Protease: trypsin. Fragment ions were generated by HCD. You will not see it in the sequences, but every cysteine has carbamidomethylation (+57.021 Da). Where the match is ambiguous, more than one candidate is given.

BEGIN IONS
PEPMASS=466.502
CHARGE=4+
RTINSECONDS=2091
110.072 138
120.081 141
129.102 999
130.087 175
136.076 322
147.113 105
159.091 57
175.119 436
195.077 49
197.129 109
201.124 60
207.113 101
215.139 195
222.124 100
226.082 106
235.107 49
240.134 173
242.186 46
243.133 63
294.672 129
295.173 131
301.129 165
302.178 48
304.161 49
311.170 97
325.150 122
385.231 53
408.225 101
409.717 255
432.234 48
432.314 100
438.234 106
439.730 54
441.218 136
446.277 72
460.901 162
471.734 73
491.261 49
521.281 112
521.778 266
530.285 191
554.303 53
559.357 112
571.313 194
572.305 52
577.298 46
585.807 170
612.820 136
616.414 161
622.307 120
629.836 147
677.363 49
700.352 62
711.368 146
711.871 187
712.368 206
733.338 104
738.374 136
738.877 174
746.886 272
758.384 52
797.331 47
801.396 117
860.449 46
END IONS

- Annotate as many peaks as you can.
  y1+	175.119
y4++	294.672
y6++	409.717
y8++	530.285
y10++	629.836
y11++	711.368
y12++	746.886
y14++++	438.234
b2+	243.133
y3-NH3+	385.231
y4-NH3+	571.313
y5-NH3+	700.352
y6-NH3+	801.396
y8-H2O++	521.281
y8-NH3++	521.778
y9-NH3++	585.807
y12-NH3++	738.374
b13-NH3++	758.384
a2+	215.139
Y immonium	136.076
W immonium	159.091
y11++ M+1	711.871
y11++ M+2	712.368
y12-NH3++ M+1	738.877

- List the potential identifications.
  1. IEKAYAQQLTEWARR: high